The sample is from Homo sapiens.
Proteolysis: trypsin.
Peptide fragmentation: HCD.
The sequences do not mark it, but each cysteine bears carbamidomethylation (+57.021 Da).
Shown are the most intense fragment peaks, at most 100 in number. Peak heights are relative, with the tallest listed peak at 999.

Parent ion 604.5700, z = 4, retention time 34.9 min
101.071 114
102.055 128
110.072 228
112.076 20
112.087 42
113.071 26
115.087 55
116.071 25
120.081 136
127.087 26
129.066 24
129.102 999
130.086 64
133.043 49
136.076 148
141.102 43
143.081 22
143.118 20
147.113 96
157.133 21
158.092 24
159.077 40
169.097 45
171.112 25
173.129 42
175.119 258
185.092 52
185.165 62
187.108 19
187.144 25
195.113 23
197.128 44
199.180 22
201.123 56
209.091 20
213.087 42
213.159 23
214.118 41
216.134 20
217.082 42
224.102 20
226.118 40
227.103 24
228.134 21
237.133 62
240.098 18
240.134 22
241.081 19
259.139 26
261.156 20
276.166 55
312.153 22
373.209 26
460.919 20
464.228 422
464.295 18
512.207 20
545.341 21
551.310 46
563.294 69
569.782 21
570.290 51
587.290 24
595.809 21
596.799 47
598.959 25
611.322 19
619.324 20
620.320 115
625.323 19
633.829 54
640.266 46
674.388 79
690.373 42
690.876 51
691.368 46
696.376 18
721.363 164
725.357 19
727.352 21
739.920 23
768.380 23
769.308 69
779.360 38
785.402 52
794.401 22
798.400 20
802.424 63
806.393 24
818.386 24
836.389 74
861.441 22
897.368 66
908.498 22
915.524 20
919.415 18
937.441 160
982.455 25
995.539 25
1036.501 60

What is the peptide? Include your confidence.
IKCDKEKNLLHVTDTGVGMTR - firm, 99%

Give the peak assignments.
102.055  imm(E)
110.072  imm(H)
112.087  imm(R-NH3)
133.043  imm(C(cam))
158.092  y1-NH3
175.119  y1
214.118  internal GVG
224.102  y4-NH3++
259.139  y2-NH3
276.166  y2
464.228  y4
563.294  y5
587.290  y11++
620.320  y6
690.373  b11++
690.876  b11++ isotope
691.368  y13-H2O++
721.363  y7
725.357  y19+++
739.920  b12++
818.386  y8-H2O
836.389  y8
919.415  y9-H2O
937.441  y9
1036.501  y10

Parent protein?
Endoplasmin (HSP90B1, P14625), residues 136 to 156.

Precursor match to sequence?
Calc. m/z 604.5675, error +4.1 ppm.